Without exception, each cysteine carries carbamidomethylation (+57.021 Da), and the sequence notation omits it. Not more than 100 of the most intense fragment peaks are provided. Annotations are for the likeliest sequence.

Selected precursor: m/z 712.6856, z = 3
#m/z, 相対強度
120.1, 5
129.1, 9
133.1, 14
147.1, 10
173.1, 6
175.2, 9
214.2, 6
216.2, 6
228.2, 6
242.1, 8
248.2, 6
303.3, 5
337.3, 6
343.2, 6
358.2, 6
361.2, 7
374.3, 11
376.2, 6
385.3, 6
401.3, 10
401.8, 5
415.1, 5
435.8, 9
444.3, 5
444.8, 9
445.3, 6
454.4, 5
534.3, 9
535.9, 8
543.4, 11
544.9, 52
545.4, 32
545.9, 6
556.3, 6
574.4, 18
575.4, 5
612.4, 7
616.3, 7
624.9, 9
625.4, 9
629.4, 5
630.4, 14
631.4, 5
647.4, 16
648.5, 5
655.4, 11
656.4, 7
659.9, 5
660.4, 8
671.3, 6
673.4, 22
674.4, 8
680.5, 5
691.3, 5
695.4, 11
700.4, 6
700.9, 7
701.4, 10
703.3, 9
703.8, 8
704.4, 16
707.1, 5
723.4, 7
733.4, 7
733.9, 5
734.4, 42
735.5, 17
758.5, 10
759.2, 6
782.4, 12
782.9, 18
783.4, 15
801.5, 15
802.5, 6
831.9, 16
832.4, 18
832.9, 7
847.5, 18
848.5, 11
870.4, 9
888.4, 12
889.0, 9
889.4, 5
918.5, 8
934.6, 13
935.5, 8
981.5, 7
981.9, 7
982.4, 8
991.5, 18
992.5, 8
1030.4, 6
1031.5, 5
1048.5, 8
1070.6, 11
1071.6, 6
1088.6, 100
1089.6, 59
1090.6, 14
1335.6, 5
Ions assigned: 147.1 is y1; 303.3 is y3; 374.3 is y4; 534.3 is y5; 647.4 is y6; 734.4 is y7; 847.5 is y8; 934.6 is y9; 991.5 is y10; 1088.6 is y11; 544.9 is y11^2; 624.9 is y12^2; 1335.6 is y13; 782.4 is y15^2; 574.4 is b5; 673.4 is b6; 337.3 is b6^2; 801.5 is b7; 401.3 is b7^2; 888.4 is b8; 444.8 is b8^2; 1048.5 is b9; 129.1 is y1-H2O; 629.4 is y6-H2O; 630.4 is y6-NH3; 535.9 is y11-H2O^2; 242.1 is b2-NH3; 556.3 is b5-H2O; 655.4 is b6-H2O; 783.4 is b7-H2O; 870.4 is b8-H2O; 1030.4 is b9-H2O; 575.4 is b5 13C; 631.4 is y6-NH3 13C; 648.5 is y6 13C; 674.4 is b6 13C; 735.5 is y7 13C; 802.5 is b7 13C; 848.5 is y8 13C; 935.5 is y9 13C; 992.5 is y10 13C; 1089.6 is y11 13C
Suggested sequence: [+43.0058]-SKDSLVQSCPGSLSLCAGVK, 35%

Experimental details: The material is from Homo sapiens. Proteins were subjected to digestion with trypsin. The spectra come from Orbitrap Fusion Lumos, and fragmentation was by HCD. MS2 resolution: low (0.5 m/z tolerance).